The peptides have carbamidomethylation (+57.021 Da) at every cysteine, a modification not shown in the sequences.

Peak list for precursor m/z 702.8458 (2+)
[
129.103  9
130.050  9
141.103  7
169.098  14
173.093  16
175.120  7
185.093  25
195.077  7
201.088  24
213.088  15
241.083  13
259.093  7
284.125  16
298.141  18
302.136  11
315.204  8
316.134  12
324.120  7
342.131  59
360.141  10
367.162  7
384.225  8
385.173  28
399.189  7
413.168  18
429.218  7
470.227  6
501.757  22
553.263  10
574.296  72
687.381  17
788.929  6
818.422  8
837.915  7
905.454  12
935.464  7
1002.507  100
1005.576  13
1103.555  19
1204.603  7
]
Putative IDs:
#1 AETTPSMIPSQSR | 99%
PTMs: none
Elemental formula: C57H97N17O22S
Calculated mass: 1403.6715 Da
Precursor error: +4.0 ppm
Intensity explained: 60%
Bond coverage: 8 of 12
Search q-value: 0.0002
From protein: CXADR-like membrane protein (CLMP, Q9H6B4)
Residues: 356-368
Organism: Homo sapiens
Observed mass: 1403.677 Da
Order taken from the database: A1-E2, P9-S12
Peak identities: a_2 173.093; y_1 175.120; int PS 185.093; b_2 201.088; b_3-H2O 284.125; b_3 302.136; int PSM 316.134; b_4-H2O 385.173; int PSMI 429.218; y_9^2+ 501.757; y_5 574.296; y_6 687.381; y_7 818.422; y_8 905.454; y_9 1002.507; y_10 1103.555; y_11 1204.603

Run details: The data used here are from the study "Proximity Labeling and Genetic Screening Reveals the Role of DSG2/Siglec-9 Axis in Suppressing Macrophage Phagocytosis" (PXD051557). Sample organism: Homo sapiens. Experimental condition: strain: A375 melanoma cell line; material: cells; extract: streptavidin enrichment of biotinylated proteins. Digestion protease: trypsin. MS instrument: Q Exactive | fragmentation: HCD.